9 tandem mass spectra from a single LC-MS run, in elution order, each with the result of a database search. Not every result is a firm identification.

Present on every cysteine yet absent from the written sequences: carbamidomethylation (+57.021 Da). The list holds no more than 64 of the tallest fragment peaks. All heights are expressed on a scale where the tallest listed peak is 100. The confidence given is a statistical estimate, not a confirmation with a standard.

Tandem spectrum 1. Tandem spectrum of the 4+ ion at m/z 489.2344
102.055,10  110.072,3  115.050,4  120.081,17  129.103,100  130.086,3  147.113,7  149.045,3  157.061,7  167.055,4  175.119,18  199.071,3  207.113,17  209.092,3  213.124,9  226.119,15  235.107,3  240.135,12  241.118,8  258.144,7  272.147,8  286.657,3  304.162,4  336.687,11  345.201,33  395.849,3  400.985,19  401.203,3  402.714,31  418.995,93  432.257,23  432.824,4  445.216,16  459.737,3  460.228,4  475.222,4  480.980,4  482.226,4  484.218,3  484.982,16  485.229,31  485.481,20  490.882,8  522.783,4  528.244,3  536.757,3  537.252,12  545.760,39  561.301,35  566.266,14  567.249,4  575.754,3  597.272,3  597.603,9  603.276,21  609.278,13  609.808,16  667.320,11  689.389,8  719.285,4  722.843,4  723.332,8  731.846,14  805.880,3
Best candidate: KESFEDKGNN[+0.9840]DKEKER, probability 0.75; alternatively KESFEDKGN[+0.9840]NDKEKER, probability 0.20
Too few site-determining ions to place the modification firmly.
Organism: Homo sapiens
Ion assignments for the first candidate:
* 102.055 = immonium E
* 120.081 = immonium F
* 175.119 = y1
* 207.113 = internal-SF-CO
* 235.107 = internal-SF
* 240.135 = b2-H2O
* 241.118 = b2-NH3
* 258.144 = b2
* 272.147 = y4-H2O++
* 304.162 = y2
* 336.687 = y5-NH3++
* 345.201 = y5++
* 402.714 = y6++
* 432.257 = y3
* 445.216 = y11+++
* 460.228 = y7++
* 475.222 = b4-NH3
* 484.982 = parent-NH3++++
* 485.229 = parent-NH3++++ 13C
* 485.481 = parent-NH3++++ 13C2
* 536.757 = y9-H2O++
* 537.252 = y13+++
* 545.760 = y9++
* 561.301 = y4
* 566.266 = y14+++
* 575.754 = b10++
* 603.276 = b5-H2O
* 609.278 = y15+++
* 609.808 = y10++
* 667.320 = y11++
* 689.389 = y5
* 719.285 = b6-NH3
* 722.843 = y12-H2O++
* 723.332 = y12-NH3++
* 731.846 = y12++

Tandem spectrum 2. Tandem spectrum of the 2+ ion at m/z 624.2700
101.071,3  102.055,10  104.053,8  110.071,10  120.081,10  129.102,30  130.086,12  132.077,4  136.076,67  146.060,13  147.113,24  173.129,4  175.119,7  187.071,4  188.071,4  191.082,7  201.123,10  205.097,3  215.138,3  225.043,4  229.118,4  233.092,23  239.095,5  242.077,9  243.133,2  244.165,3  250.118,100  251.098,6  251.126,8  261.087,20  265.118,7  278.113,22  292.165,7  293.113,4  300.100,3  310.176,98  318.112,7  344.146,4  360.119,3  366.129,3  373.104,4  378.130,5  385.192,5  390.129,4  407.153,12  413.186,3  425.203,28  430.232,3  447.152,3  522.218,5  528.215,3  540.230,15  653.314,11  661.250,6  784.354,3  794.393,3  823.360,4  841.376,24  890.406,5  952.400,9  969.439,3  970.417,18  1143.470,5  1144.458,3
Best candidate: NYEGMIDN[+0.9840]YK, probability 0.90
Modifications: deamidation on N8
Organism: Homo sapiens
Order taken from the database: N1-Y2
Ion assignments:
* 102.055 = immonium E
* 104.053 = immonium M
* 129.102 = y1-H2O
* 130.086 = y1-NH3
* 136.076 = immonium Y
* 147.113 = y1
* 187.071 = internal-EG
* 201.123 = internal-ID-CO
* 229.118 = internal-ID
* 250.118 = a2
* 261.087 = b2-NH3
* 265.118 = internal-YE-CO
* 278.113 = b2
* 292.165 = y2-H2O
* 293.113 = internal-YE
* 300.100 = internal-EGM-H2O
* 310.176 = y2
* 318.112 = internal-EGM
* 344.146 = internal-IDN[+0.9840]
* 390.129 = b3-NH3
* 407.153 = b3
* 425.203 = y3
* 447.152 = b4-NH3
* 522.218 = y4-H2O
* 540.230 = y4
* 653.314 = y5
* 784.354 = y6
* 823.360 = y7-H2O
* 841.376 = y7
* 952.400 = y8-H2O
* 970.417 = y8

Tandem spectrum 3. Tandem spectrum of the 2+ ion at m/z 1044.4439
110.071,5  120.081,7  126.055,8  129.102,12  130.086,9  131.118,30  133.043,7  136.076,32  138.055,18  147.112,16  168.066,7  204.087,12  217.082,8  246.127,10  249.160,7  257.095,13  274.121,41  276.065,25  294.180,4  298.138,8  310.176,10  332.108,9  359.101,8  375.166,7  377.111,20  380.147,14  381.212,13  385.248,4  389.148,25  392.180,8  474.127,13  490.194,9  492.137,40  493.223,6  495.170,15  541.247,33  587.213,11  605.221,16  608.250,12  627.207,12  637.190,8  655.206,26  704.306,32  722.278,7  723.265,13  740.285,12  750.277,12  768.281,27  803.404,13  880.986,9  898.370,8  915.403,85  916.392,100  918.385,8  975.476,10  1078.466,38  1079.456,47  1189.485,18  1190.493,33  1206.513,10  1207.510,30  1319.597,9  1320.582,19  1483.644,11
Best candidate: ICDTDYIQYPN[+0.9840]YCSFK, probability 0.55; alternatively ICDTDYIQ[+0.9840]YPNYCSFK, probability 0.40
Too few site-determining ions to place the modification firmly.
Organism: Homo sapiens
Ion assignments for the first candidate:
* 120.081 = immonium F
* 129.102 = y1-H2O
* 130.086 = y1-NH3
* 133.043 = immonium C(cam)
* 136.076 = immonium Y
* 147.112 = y1
* 217.082 = internal-DT
* 246.127 = a2
* 274.121 = b2
* 276.065 = internal-CD
* 294.180 = y2
* 332.108 = internal-DTD
* 359.101 = internal-CDT-H2O
* 377.111 = internal-CDT
* 380.147 = internal-TDY
* 381.212 = y3
* 389.148 = b3
* 392.180 = internal-DYI
* 490.194 = b4
* 492.137 = internal-CDTD
* 495.170 = internal-DTDY
* 541.247 = y4
* 587.213 = b5-H2O
* 605.221 = b5
* 704.306 = y5
* 740.285 = a6
* 750.277 = b6-H2O
* 768.281 = b6
* 898.370 = y7-H2O
* 916.392 = y7
* 1079.456 = y8
* 1189.485 = y9-H2O
* 1190.493 = y9-NH3
* 1207.510 = y9
* 1320.582 = y10
* 1483.644 = y11

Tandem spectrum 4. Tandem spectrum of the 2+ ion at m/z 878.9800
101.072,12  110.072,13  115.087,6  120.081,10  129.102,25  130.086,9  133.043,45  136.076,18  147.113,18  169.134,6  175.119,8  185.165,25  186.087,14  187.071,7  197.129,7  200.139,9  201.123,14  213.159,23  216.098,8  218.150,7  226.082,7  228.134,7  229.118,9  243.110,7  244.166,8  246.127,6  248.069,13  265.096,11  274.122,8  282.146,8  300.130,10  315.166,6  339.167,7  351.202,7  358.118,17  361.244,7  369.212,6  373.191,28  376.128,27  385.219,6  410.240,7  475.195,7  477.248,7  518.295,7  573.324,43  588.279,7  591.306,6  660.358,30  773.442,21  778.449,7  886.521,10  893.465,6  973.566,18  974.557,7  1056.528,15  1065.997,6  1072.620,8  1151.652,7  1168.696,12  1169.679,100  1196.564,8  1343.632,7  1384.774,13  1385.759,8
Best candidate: VLCSQPVSILSPN[+0.9840]TLK, probability 0.99
Modifications: deamidation on N13
Organism: Homo sapiens
Order taken from the database: V1-L2, S4-Q5, P12-N13, T14-L15
Ion assignments:
* 101.072 = immonium Q
* 129.102 = y1-H2O
* 130.086 = y1-NH3
* 133.043 = immonium C(cam)
* 147.113 = y1
* 169.134 = internal-PV-CO
* 185.165 = a2
* 197.129 = internal-PV
* 201.123 = internal-SI
* 213.159 = b2
* 216.098 = internal-SQ
* 246.127 = internal-LC-CO
* 248.069 = internal-CS
* 274.122 = internal-LC
* 358.118 = internal-CSQ-H2O
* 361.244 = y3
* 373.191 = b3
* 376.128 = internal-CSQ
* 573.324 = y5
* 588.279 = b5
* 660.358 = y6
* 773.442 = y7
* 886.521 = y8
* 973.566 = y9
* 1072.620 = y10
* 1151.652 = y11-H2O
* 1169.679 = y11
* 1384.774 = y13

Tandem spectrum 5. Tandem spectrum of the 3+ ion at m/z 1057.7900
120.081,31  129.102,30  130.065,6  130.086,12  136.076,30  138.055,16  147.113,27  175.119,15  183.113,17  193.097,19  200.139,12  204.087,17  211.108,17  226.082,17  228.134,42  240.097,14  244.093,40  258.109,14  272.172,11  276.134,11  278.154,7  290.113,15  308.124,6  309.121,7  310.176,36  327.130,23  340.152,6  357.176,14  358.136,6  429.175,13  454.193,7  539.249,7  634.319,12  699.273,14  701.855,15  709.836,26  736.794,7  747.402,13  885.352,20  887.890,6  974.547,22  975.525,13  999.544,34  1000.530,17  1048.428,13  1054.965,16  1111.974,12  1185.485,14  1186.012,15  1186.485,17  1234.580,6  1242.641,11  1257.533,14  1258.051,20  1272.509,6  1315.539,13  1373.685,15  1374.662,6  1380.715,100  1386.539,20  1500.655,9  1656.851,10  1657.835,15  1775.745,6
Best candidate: INENADGSFDYGLFQ[+0.9840]INSHYWCNDYK, probability 0.80; alternatively INENADGSFDYGLFQINSHYWCNDYK with an M+1 precursor, probability 0.10; alternatively INENADGSFDYGLFQIN[+0.9840]SHYWCNDYK, probability 0.10
Organism: Homo sapiens
Ion assignments for the first candidate:
* 120.081 = immonium F
* 129.102 = y1-H2O
* 130.086 = y1-NH3
* 136.076 = immonium Y
* 147.113 = y1
* 200.139 = a2
* 211.108 = b2-NH3
* 228.134 = b2
* 244.093 = internal-ADG
* 310.176 = y2
* 340.152 = b3-NH3
* 357.176 = b3
* 358.136 = internal-NEN
* 429.175 = internal-NENA
* 454.193 = b4-NH3
* 539.249 = y4
* 699.273 = y5
* 885.352 = y6
* 1048.428 = y7
* 1054.965 = y16++
* 1185.485 = y8
* 1186.012 = y18++
* 1186.485 = y8 13C
* 1258.051 = y20++
* 1272.509 = y9
* 1315.539 = y21++
* 1386.539 = y10
* 1775.745 = y13

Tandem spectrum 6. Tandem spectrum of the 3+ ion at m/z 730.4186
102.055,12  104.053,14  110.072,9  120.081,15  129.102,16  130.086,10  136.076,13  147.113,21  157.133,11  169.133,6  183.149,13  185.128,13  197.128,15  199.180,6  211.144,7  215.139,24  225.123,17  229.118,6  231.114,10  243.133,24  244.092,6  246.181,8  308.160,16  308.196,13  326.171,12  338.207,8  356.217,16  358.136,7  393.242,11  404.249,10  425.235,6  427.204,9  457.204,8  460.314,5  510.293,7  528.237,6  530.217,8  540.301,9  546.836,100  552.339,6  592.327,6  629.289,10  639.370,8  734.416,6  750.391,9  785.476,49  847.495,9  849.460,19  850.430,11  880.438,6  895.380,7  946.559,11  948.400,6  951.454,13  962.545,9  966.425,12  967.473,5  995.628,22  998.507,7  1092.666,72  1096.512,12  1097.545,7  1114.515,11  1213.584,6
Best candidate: EILITAGGENVPPIPVETLVK, probability 0.90
Modifications: none
Organism: Homo sapiens
Order taken from the database: E1-I2, I4-N10, P12-I14, P15-E17, T18-L19
Ion assignments:
* 102.055 = a1
* 129.102 = y1-H2O
* 130.086 = y1-NH3
* 147.113 = y1
* 169.133 = internal-VP-CO
* 183.149 = internal-PI-CO
* 197.128 = internal-VP
* 211.144 = internal-PI
* 215.139 = a2
* 225.123 = b2-H2O
* 229.118 = internal-VE
* 243.133 = b2
* 244.092 = internal-EN
* 246.181 = y2
* 308.160 = internal-PVE-H2O
* 308.196 = internal-PPI
* 326.171 = internal-PVE
* 338.207 = b3-H2O
* 356.217 = b3
* 358.136 = internal-GGEN
* 393.242 = y7++
* 460.314 = y4
* 540.301 = internal-PVETL
* 546.836 = y10++
* 552.339 = b5-H2O
* 639.370 = internal-PVETLV
* 785.476 = y7
* 998.507 = b10
* 1092.666 = y10

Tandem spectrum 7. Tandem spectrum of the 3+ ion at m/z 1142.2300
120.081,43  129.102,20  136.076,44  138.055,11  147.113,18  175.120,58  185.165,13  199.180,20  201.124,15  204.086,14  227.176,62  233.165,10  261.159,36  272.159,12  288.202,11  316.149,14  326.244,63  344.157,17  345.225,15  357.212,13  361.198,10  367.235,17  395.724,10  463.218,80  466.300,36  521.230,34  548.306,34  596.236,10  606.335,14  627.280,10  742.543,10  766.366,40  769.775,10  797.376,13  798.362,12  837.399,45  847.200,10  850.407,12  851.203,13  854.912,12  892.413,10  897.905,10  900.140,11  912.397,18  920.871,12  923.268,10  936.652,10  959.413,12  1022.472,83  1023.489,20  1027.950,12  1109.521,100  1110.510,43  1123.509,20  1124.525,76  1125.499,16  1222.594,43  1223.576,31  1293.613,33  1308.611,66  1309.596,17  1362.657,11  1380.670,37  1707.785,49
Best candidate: LLVISAPNDEDWAYSQQLSALSGQACNFGLR with an M+1 precursor, probability 0.90
Modifications: only the fixed ones
Organism: Homo sapiens
Order taken from the database: I4-N8, D9-L18, G23-Q24, N27-F28
Ion assignments:
* 120.081 = immonium F
* 136.076 = immonium Y
* 175.120 = y1
* 199.180 = a2
* 201.124 = internal-IS
* 227.176 = b2
* 272.159 = internal-ISA
* 288.202 = y2
* 326.244 = b3
* 344.157 = internal-SQQ
* 345.225 = y3
* 606.335 = y5
* 766.366 = y6
* 837.399 = y7
* 1022.472 = y9
* 1109.521 = y10
* 1222.594 = y11
* 1293.613 = y12
* 1308.611 = y23++
* 1362.657 = y13-H2O
* 1380.670 = y13
Likely also present: VISGLGCSSDPIWDLYCWR (2+, m/z 1142.53): b4 357.212, y2 361.198, y3 521.230, y5 797.376, y6 912.397

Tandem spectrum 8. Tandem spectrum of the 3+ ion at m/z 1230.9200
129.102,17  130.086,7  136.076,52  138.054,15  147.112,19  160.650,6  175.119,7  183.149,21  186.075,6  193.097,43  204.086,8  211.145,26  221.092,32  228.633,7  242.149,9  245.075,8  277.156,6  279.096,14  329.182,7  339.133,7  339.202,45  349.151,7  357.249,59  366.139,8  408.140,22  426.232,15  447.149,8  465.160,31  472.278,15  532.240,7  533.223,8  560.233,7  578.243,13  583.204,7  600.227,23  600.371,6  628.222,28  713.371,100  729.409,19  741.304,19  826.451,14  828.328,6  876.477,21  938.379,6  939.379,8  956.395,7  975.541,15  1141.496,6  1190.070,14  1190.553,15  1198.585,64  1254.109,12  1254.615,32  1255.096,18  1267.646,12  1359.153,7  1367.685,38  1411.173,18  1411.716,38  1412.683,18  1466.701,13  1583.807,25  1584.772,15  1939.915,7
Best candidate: GYEDYLQSPLQPLMDNLESQTYEVFEKDPIK with an M+1 precursor, probability 0.80
Ion assignments:
* 129.102 = y1-H2O
* 130.086 = y1-NH3
* 136.076 = immonium Y
* 147.112 = y1
* 183.149 = internal-PL-CO
* 193.097 = a2
* 211.145 = internal-PL
* 221.092 = b2
* 242.149 = internal-LQ
* 245.075 = internal-ED
* 277.156 = internal-YL
* 279.096 = internal-DY
* 329.182 = internal-LQS
* 339.202 = internal-PLQ
* 357.249 = y3
* 408.140 = internal-YED
* 426.232 = internal-LQSP
* 447.149 = b4-H2O
* 465.160 = b4
* 472.278 = y4
* 600.227 = a5
* 600.371 = y5
* 628.222 = b5
* 729.409 = y6
* 741.304 = b6
* 876.477 = y7
* 938.379 = b8-H2O
* 939.379 = b8-NH3
* 956.395 = b8
* 975.541 = y8
* 1190.070 = y20-NH3++
* 1198.585 = y20++
* 1254.109 = y21-NH3++
* 1254.615 = y21-NH3++ 13C
* 1267.646 = y10
* 1359.153 = y23-NH3++
* 1367.685 = y23++
* 1466.701 = y25-NH3++
* 1583.807 = y13

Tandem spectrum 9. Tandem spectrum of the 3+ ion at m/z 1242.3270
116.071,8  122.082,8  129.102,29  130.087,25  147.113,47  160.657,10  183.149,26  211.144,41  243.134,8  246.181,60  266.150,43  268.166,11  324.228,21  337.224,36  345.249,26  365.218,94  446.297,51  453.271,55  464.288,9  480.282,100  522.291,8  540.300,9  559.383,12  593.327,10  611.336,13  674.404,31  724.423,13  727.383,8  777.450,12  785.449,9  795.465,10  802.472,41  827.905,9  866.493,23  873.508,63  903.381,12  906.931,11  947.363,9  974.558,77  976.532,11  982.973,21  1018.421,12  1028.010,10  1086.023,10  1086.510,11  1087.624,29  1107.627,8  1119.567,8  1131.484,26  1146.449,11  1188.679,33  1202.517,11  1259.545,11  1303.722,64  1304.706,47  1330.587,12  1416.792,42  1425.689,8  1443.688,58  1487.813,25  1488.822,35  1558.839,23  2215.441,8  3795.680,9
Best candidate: AIKDECDADLAGALPILESALAALDTLTAQDITVVK, probability 0.99
Modifications: only the fixed ones
Organism: Homo sapiens
Order taken from the database: A1-A8, P15-L21
Ion assignments:
* 129.102 = y1-H2O
* 130.087 = y1-NH3
* 147.113 = y1
* 183.149 = internal-LP-CO
* 211.144 = internal-LP
* 243.134 = internal-LE
* 246.181 = y2
* 324.228 = internal-LPI
* 345.249 = y3
* 446.297 = y4
* 453.271 = internal-PILE
* 540.300 = internal-PILES
* 559.383 = y5
* 611.336 = internal-PILESA
* 674.404 = y6
* 785.449 = y7-NH3
* 802.472 = y7
* 873.508 = y8
* 903.381 = b8
* 974.558 = y9
* 982.973 = b19-H2O++
* 1018.421 = b9
* 1087.624 = y10
* 1119.567 = b22++
* 1131.484 = b10
* 1188.679 = y11
* 1202.517 = b11
* 1259.545 = b12
* 1303.722 = y12
* 1330.587 = b13
* 1416.792 = y13
* 1425.689 = b14-H2O
* 1443.688 = b14
* 1487.813 = y14
* 1488.822 = y14 13C
* 1558.839 = y15

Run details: Species of origin: Homo sapiens. Recorded for this sample: material: ejaculated spermatozoa. Peptides were generated by digestion with trypsin. MS/MS fragmentation: HCD.